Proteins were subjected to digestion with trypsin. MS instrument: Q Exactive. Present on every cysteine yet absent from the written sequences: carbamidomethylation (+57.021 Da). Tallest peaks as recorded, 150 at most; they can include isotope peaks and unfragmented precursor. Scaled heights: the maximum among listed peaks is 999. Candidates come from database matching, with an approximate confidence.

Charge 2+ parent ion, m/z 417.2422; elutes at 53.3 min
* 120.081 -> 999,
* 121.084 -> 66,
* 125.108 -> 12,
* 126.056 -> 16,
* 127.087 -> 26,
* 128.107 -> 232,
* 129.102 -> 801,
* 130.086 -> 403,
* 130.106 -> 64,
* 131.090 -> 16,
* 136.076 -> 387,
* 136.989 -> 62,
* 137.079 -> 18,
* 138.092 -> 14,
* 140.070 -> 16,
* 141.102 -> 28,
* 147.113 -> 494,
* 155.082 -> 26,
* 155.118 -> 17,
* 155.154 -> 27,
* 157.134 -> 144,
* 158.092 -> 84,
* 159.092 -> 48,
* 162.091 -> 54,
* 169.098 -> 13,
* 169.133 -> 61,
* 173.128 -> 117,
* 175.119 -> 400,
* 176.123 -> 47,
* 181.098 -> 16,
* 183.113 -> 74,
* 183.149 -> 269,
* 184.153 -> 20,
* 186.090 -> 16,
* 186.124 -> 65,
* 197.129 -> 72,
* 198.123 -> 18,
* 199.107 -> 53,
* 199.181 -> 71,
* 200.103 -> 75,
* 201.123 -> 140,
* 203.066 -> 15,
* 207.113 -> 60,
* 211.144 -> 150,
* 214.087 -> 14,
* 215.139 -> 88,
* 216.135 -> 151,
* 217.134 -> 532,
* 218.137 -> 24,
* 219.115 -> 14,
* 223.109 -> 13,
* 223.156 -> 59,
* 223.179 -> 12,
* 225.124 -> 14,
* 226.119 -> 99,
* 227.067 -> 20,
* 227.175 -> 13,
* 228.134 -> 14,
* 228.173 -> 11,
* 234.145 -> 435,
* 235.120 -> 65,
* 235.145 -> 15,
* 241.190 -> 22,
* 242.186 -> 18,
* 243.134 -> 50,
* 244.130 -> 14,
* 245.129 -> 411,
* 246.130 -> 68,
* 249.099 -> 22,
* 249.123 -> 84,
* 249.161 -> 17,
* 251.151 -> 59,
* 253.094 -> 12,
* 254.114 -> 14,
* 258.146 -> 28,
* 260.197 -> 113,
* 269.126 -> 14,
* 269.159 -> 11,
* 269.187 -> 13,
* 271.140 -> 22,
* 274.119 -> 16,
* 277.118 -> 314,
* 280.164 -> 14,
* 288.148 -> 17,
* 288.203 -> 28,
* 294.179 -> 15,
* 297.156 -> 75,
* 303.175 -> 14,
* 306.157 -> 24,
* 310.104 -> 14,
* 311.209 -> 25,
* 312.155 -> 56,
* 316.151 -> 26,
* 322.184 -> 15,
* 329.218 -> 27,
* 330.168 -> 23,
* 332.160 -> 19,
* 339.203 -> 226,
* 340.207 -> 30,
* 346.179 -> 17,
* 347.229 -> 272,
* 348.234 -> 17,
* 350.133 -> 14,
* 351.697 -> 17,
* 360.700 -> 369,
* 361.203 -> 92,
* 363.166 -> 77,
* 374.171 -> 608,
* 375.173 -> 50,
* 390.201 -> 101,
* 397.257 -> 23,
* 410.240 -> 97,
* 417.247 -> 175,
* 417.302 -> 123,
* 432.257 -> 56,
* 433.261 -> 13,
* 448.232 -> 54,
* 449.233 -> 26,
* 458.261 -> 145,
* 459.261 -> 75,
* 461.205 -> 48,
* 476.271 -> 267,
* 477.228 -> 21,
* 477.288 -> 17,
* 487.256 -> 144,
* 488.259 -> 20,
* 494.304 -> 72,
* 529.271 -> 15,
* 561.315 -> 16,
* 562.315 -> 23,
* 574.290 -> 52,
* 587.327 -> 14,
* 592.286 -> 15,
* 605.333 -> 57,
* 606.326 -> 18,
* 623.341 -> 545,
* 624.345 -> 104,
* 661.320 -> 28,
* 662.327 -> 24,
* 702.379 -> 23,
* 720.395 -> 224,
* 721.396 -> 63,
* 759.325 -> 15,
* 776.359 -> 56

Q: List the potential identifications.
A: IPFELSK [firm]

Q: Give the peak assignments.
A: 147.113 is y1; 234.145 is y2; 347.229 is y3; 476.271 is y4; 623.341 is y5; 720.395 is y6; 360.700 is y6^2; 211.144 is b2; 487.256 is b4; 129.102 is y1-18; 130.086 is y1-17; 216.135 is y2-18; 329.218 is y3-18; 458.261 is y4-18; 605.333 is y5-18; 702.379 is y6-18; 351.697 is y6-18^2; 183.149 is a2; 459.261 is a4; 173.128 is internal LS-28; 183.113 is internal LS-18; 201.123 is internal LS; 215.139 is internal EL-28; 217.134 is internal PF-28; 225.124 is internal EL-18; 243.134 is internal EL; 245.129 is internal PF; 249.123 is internal FE-28; 277.118 is internal FE; 312.155 is internal ELS-18; 330.168 is internal ELS; 374.171 is internal PFE; 390.201 is internal FEL; 574.290 is internal PFELS; 120.081 is immonium F; 121.084 is immonium F M+1; 130.106 is y1-18 M+1; 131.090 is y1-17 M+1; 184.153 is a2 M+1; 218.137 is internal PF-28 M+1; 246.130 is internal PF M+1; 348.234 is y3 M+1; 361.203 is y6^2 M+1; 375.173 is internal PFE M+1; 488.259 is b4 M+1; 624.345 is y5 M+1; 721.396 is y6 M+1

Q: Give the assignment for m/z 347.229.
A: The peak at m/z 347.229 is assigned to y3, which represents the last 3 residues (LSK), charge 1+.